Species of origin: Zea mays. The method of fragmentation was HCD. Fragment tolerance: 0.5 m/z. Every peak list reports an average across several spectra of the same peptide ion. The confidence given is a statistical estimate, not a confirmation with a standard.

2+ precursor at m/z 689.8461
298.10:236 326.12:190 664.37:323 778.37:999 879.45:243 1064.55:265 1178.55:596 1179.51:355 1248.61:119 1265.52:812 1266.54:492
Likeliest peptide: ISDGEVNLFQEK
Chance of being right: 0.90
Mods: none; Calculated monoisotopic mass: 1377.6776 Da; Explained intensity: 85%; Bond coverage: 4 of 11
Fragment ions:
664.37: y5
778.37: y6
1178.55: y10
1265.52: y11
1248.61: y11-NH3
298.10: b3-H2O
1179.51: y10 isotope
1266.54: y11 isotope